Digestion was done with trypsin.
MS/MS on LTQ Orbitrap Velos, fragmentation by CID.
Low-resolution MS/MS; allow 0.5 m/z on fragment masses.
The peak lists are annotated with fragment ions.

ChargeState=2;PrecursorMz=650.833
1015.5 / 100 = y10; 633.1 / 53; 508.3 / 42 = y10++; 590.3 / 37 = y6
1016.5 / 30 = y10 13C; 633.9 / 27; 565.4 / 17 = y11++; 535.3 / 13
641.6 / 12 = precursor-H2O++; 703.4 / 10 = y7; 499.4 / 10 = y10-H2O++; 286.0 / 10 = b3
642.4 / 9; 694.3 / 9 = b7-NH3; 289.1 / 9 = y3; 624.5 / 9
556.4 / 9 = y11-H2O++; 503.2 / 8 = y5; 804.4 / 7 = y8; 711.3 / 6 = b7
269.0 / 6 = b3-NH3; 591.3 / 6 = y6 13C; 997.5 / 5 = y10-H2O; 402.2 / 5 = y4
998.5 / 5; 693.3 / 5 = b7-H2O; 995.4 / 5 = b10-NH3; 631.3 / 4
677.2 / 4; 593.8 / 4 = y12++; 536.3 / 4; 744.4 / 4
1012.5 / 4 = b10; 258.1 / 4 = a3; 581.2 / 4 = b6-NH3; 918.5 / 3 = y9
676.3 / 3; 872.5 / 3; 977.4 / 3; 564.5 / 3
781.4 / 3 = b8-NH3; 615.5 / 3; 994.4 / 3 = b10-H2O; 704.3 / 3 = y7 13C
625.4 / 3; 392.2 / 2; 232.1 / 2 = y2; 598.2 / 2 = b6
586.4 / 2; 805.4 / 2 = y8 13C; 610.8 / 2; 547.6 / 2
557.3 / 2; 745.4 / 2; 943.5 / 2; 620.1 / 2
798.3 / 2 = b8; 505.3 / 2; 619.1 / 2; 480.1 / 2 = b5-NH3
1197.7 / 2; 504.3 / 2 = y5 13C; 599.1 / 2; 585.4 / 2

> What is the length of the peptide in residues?
The peptide is 13 residues long.

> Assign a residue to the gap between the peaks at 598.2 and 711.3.
The gap equals 113.1 and corresponds to leucine or isoleucine (L/I), which has a residue mass of 113.1.

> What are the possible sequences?
NGNPNTLSTIGGR
Probability: 99%

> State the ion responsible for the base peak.
The annotation at m/z 1015.5 is y10, which stands for the last 10 residues (PNTLSTIGGR), charge 1+.

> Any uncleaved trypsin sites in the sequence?
Missed sites: 0.

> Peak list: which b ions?
b3, b6, b7, b8 and b10.